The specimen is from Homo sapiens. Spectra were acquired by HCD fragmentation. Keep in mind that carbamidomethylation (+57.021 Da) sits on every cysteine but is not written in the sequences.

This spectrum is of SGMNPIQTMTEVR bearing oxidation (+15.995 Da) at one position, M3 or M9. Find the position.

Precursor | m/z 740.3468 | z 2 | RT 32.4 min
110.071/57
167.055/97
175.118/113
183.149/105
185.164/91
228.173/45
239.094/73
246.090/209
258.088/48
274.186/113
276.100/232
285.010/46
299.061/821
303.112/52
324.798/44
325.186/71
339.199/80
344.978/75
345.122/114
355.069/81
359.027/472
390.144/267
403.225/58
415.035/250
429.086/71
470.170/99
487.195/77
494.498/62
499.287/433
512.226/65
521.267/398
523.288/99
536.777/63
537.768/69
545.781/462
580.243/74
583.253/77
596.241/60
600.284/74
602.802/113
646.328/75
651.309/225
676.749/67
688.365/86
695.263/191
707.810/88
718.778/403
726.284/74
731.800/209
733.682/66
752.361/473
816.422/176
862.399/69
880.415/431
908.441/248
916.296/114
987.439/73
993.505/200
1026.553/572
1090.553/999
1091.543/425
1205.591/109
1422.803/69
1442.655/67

ion(s): y9++ at 545.781, y6 at 752.361 and y9 at 1090.553 | fits: M9 | does not fit: M3. site: M9 | peptide: SGMNPIQTM(+15.99)TEVR.

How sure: 99%
Marked peaks:
ion	m/z
y1	175.118
y2	274.186
y3	403.225
y5	651.309
y6	752.361
y7	880.415
y8	993.505
y9	1090.553
y9++	545.781
y10++	602.802
b3	276.100
b4	390.144
b5	487.195
b6	600.284
y6-CH4SO	688.365
y7-CH4SO	816.422
y7-H2O	862.399
y9-CH4SO	1026.553
y9-H2O++	536.777
b3-H2O	258.088
b5-NH3	470.170
b6-NH3	583.253
int. GMN	303.112
int. NPI	325.186
int. PIQ	339.199